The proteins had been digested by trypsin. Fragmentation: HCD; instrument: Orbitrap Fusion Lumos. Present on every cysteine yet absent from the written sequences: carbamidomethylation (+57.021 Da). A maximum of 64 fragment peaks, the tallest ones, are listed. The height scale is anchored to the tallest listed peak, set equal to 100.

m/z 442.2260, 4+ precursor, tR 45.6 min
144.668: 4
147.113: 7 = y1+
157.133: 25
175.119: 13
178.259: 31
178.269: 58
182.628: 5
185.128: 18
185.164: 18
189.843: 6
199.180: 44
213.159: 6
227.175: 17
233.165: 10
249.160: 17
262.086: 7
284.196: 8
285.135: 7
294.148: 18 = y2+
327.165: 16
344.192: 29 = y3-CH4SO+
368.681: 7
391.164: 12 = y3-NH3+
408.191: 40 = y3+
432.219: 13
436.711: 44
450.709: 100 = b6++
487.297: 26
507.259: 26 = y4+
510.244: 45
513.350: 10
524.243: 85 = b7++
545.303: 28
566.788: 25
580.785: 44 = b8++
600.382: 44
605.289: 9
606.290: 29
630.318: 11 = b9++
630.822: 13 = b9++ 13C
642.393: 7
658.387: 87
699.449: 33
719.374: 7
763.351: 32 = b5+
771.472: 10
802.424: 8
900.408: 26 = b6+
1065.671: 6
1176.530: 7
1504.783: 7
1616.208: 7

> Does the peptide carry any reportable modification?
Yes. The peptide carries the following: oxidation on M12.

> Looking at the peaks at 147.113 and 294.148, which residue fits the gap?
The gap amounts to 147.035; the matching residue is methionine (M) with oxidation at residue mass 147.035.

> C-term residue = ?
Lysine, i.e. K.

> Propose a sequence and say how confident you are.
#1 YREWQHFLVVNM(+15.99)K: very high
Probably co-isolated: IILLAEGR, charge 2, m/z 442.78; its peaks: y1+ 175.12, b2+ 227.18, y4+ 432.22, y5+ 545.30, y6+ 658.39, y7+ 771.47